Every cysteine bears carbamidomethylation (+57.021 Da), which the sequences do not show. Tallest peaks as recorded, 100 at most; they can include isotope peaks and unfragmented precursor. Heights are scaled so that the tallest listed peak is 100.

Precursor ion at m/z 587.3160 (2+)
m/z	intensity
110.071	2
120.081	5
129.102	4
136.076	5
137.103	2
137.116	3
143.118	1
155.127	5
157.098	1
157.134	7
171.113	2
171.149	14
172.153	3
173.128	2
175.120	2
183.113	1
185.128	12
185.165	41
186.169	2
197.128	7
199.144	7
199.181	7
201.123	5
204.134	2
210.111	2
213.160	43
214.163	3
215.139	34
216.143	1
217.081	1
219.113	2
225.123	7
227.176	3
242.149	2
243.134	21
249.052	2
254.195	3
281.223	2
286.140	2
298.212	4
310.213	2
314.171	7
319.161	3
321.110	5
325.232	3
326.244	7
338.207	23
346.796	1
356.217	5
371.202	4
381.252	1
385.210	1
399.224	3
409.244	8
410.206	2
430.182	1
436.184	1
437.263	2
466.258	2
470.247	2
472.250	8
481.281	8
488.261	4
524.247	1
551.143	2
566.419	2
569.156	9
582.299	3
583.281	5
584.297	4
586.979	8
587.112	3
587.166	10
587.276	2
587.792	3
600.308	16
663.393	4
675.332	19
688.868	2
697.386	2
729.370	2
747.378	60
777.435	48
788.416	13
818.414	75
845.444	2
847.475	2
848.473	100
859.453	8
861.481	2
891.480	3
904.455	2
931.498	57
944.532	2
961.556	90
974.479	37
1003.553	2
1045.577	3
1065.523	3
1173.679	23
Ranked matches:
- ELLAFQTSEK[Label:13C(6)15N(2)], 0.99
Theoretical neutral mass: 1172.6169 Da; Precursor mass error: +0.5 ppm; Intensity explained: 35%; Bonds covered: 7 of 9
Explained peaks: {"818.414": "y7", "747.378": "y6", "931.498": "y8", "215.139": "a2", "338.207": "b3-18", "243.134": "b2", "600.308": "y5", "472.250": "y4", "409.244": "b4-18", "225.123": "b2-18", "155.127": "y1", "120.081": "immonium F", "583.281": "y5-17", "356.217": "b3", "371.202": "y3", "298.212": "internal LLA", "582.299": "y5-18", "137.116": "y1-18", "466.258": "y8(2+)", "729.370": "y6-18", "216.143": "a2 iso1"}

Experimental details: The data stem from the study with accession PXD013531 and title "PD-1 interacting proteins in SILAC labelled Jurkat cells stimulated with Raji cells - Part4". The sample under study is from Homo sapiens. Experimental condition: strain: Jurkat T cells with heavy-labelled Raji B cells; material: PD-1-OST affinity-purified complexes from cell lysate; extract: Strep-Tactin affinity purification. The proteins were cleaved with trypsin. Spectra were acquired on Orbitrap Fusion Lumos. Peaks come from MaxQuant's processed lists, in which most multiply charged fragments are given as 1+.